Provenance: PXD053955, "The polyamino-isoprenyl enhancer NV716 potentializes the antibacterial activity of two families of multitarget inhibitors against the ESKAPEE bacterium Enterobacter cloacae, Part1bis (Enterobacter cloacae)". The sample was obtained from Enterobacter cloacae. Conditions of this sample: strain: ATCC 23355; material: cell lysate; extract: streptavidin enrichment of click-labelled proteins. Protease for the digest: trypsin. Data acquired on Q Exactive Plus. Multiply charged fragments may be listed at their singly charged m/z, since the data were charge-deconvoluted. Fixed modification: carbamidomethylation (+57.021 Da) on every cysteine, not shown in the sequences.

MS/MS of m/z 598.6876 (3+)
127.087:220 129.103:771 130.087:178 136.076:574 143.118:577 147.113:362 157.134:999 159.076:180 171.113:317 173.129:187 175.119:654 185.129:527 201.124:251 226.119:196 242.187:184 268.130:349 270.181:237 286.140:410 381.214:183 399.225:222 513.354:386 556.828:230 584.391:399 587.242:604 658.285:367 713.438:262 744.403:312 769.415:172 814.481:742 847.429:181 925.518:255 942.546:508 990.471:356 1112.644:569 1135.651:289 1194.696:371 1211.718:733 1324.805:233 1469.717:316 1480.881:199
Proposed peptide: ALEK(fo)IVGLQTEAPLKR 85%; or something unlisted 15%
Modifications: formylation on K4
Chemical formula: C80H140N22O24
Mass error: -0.1 ppm
Cleavages seen: 11 of 15
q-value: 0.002
Residues whose order the peaks leave open: A1-L2, G7-L8, P13-K15
Ion assignments: GL-28 internal (143.118), a_2 (157.134), GL internal (171.113), y_1 (175.119), b_2 (185.129), LK internal (242.187), EK(fo)-18 internal (268.130), K(fo)I internal (270.181), EK(fo) internal (286.140), y_7-17^2 (399.225), y_4 (513.354), y_10^2 (556.828), y_5 (584.391), y_6 (713.438), y_7 (814.481), y_8-17 (925.518), y_8 (942.546), y_10 (1112.644), y_11-17 (1194.696), y_11 (1211.718), y_12 (1324.805), y_13 (1480.881)